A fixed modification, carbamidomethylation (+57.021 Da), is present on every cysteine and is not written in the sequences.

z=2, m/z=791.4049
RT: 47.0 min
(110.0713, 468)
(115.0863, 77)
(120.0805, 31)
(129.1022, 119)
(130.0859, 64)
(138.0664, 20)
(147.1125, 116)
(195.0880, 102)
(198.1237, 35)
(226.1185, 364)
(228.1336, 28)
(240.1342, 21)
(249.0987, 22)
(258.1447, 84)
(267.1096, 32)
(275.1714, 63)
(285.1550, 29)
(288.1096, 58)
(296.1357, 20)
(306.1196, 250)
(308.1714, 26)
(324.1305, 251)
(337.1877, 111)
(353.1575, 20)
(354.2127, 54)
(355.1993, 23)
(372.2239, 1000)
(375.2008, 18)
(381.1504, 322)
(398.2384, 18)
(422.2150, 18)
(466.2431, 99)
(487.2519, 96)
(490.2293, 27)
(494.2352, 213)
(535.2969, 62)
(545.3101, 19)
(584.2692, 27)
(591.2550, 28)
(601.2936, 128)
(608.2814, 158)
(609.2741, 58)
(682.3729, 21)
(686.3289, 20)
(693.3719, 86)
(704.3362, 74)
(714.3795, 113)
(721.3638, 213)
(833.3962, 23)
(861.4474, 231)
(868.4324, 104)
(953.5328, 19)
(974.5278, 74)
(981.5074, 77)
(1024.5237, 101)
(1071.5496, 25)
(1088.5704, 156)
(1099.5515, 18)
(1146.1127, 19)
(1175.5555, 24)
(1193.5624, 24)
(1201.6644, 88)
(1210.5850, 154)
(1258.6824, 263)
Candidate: GEHGLNIFINDPQK (99%)
Mods: none
Chemical formula: C70H108N20O22
Monoisotopic mass: 1580.7947 Da
Matched intensity: 90%
Bonds covered: 11 of 13
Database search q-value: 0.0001
Observed mass: 1580.795 Da
Residues the ladder does not order: G1-H3
Fragment matches:
(110.0713, 468) = imm. H
(115.0863, 77) = n/a
(120.0805, 31) = imm. F
(129.1022, 119) = y1-H2O
(130.0859, 64) = y1-NH3
(138.0664, 20) = n/a
(147.1125, 116) = y1
(195.0880, 102) = int. HG
(198.1237, 35) = int. PQ-CO
(226.1185, 364) = int. PQ
(228.1336, 28) = int. LN
(240.1342, 21) = n/a
(249.0987, 22) = int. EH-H2O
(258.1447, 84) = y2-NH3
(267.1096, 32) = int. EH
(275.1714, 63) = y2
(285.1550, 29) = int. GLN
(288.1096, 58) = n/a
(296.1357, 20) = a3
(306.1196, 250) = b3-H2O
(308.1714, 26) = int. HGL
(324.1305, 251) = b3
(337.1877, 111) = n/a
(353.1575, 20) = a4
(354.2127, 54) = y3-H2O
(355.1993, 23) = y3-NH3
(372.2239, 1000) = y3
(375.2008, 18) = int. NIF
(381.1504, 322) = b4
(398.2384, 18) = int. GLNI
(422.2150, 18) = int. HGLN
(466.2431, 99) = a5
(487.2519, 96) = y4
(490.2293, 27) = int. FIND
(494.2352, 213) = b5
(535.2969, 62) = n/a
(545.3101, 19) = n/a
(584.2692, 27) = y5-NH3
(591.2550, 28) = b6-NH3
(601.2936, 128) = y5
(608.2814, 158) = b6
(609.2741, 58) = n/a
(682.3729, 21) = n/a
(686.3289, 20) = n/a
(693.3719, 86) = a7
(704.3362, 74) = b7-NH3
(714.3795, 113) = y6
(721.3638, 213) = b7
(833.3962, 23) = n/a
(861.4474, 231) = y7
(868.4324, 104) = b8
(953.5328, 19) = n/a
(974.5278, 74) = y8
(981.5074, 77) = b9
(1024.5237, 101) = n/a
(1071.5496, 25) = y9-NH3
(1088.5704, 156) = y9
(1099.5515, 18) = n/a
(1146.1127, 19) = n/a
(1175.5555, 24) = n/a
(1193.5624, 24) = b11-NH3
(1201.6644, 88) = y10
(1210.5850, 154) = b11
(1258.6824, 263) = y11

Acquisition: The sample: organism: Helicobacter pylori. Cleaved with trypsin.